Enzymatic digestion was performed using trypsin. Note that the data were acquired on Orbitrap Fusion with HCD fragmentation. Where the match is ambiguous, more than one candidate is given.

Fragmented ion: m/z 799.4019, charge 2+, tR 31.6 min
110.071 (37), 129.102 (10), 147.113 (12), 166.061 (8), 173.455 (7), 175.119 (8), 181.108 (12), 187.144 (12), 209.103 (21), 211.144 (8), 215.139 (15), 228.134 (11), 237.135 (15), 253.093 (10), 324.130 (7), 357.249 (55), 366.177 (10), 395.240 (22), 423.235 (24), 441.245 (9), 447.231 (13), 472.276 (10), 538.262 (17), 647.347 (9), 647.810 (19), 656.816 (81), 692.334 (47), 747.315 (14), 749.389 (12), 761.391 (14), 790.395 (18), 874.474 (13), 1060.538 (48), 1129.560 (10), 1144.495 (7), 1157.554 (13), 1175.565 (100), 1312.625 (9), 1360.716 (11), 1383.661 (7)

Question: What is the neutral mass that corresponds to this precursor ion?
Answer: From (m/z − 1.00728) × 2 we get 1596.789 Da.

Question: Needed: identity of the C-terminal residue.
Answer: The residue is arginine (R).

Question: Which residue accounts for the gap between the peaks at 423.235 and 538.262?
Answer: The residue matching the gap of 115.027 is asparagine (N) with deamidation, residue mass 115.027.

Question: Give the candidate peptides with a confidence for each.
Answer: {"TLAHN[Deamidated]GEINSISANR": "very strong"}

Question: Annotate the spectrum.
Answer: 1175.565 y11, 656.816 y12^2, 1060.538 y10, 692.334 y13^2, 110.071 immonium H, 423.235 b4, 395.240 a4, 209.103 internal AH, 647.810 y12-H2O^2, 790.395 precursor-H2O^2, 538.262 b5, 215.139 b2, 761.391 y7, 447.231 y4, 874.474 y8, 1157.554 y11-H2O, 187.144 a2, 181.108 internal AH-CO, 228.134 internal IN, 253.093 internal HN[Deamidated], 647.347 y6, 1312.625 y12, 175.119 y1, 1383.661 y13, 324.130 internal AHN[Deamidated]

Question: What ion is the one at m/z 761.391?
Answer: You are looking at y7 at m/z 761.391, which corresponds to the last 7 residues (NSISANR), charge 1+.

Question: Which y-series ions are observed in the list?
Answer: y1, y4, y6, y7, y8, y10, y11, y12 and y13.